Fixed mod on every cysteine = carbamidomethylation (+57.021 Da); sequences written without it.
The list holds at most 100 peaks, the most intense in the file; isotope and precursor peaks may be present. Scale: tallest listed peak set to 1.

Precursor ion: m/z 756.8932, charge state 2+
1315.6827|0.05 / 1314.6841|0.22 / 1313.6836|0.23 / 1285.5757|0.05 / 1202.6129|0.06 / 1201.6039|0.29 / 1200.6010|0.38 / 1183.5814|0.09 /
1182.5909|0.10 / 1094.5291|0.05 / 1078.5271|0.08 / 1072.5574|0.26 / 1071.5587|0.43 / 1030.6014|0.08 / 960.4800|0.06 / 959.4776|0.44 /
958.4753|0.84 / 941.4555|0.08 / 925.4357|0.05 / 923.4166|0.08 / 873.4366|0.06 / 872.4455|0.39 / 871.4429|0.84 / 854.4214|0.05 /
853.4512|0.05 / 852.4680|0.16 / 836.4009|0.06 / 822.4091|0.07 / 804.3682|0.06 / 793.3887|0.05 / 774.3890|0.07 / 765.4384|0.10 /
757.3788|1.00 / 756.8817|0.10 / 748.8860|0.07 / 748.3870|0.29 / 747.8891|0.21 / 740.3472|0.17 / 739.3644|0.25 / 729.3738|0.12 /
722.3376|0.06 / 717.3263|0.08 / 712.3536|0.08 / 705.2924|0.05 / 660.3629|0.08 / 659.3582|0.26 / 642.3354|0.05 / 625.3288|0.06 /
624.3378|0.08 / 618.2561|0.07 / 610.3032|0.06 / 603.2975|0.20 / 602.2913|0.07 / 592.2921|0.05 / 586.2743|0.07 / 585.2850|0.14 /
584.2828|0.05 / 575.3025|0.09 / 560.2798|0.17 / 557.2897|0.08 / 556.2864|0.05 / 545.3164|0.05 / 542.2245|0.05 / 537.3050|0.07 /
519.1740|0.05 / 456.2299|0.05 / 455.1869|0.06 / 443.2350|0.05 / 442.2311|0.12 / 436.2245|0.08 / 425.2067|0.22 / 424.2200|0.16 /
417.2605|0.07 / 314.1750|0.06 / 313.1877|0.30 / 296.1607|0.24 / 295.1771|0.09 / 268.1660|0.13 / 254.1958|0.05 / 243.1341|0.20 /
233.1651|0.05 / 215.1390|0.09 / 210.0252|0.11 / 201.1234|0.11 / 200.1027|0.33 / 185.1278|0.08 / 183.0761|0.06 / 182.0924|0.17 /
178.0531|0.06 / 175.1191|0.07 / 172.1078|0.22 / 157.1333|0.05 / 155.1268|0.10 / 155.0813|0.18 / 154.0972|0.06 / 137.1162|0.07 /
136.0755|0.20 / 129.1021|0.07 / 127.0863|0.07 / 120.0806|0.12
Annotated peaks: y8 = 958.4753; y7 = 871.4429; y8 iso1 = 959.4776; y9 = 1071.5587; y7 iso1 = 872.4455; y10 = 1200.6010; b2 = 200.1027; b3 = 313.1877; y10 iso1 = 1201.6039; p-17^2 = 748.3870; y9 iso1 = 1072.5574; y5 = 659.3582; b3-17 = 296.1607; y11 = 1313.6836; y11 iso1 = 1314.6841; b4-17 = 425.2067; a2 = 172.1078; p-18^2 = 747.8891; int IE = 243.1341; Y immonium = 136.0755; b2-18 = 182.0924; b4-18 = 424.2200; b4 = 442.2311; int LS = 201.1234; y10-18 = 1182.5909; y1 = 155.1268; b3-18 = 295.1771; int IE-28 = 215.1390; int AI = 185.1278; int PDNQYV = 717.3263; b10-18 = 1078.5271; y5 iso1 = 660.3629; y7^2 = 436.2245; b6-18 = 624.3378; y8-17 = 941.4555; p-17^2 iso1 = 748.8860; y3 = 417.2605; y6 = 774.3890; int PDNQY = 618.2561; y1-18 = 137.1162; b5-18 = 537.3050; b2-17 = 183.0761; int PDNQ = 455.1869; y8 iso2 = 960.4800; y10 iso2 = 1202.6129; b8 = 854.4214; y2 = 254.1958; b4 iso1 = 443.2350; y11 iso2 = 1315.6827; y10-17^2 = 592.2921; int AI-28 = 157.1333; y4 = 545.3164
Suggested sequence: QAIELSPDNQYVK(+8.01)
Confidence: 99%
Modified residues: a heavy SILAC label on K13
Calculated mass: 1511.7711 Da
Explained intensity: 65%
Cleavages seen: 11 of 12
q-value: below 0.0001
Taxon: Homo sapiens
Measured neutral mass: 1511.772 Da
Stretches of unproven order: Q1-A2

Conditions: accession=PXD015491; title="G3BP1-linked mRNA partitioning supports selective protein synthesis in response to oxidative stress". Material from Homo sapiens was analysed. Recorded for this sample: strain: PC-3; material: cells; extract: streptavidin pull-down of APEX-biotinylated proteins; silac mix: light empty-vector APEX control and heavy APEX-G3BP1. The protease used was trypsin. Spectra were acquired by HCD fragmentation; the instrument was Orbitrap Fusion Lumos.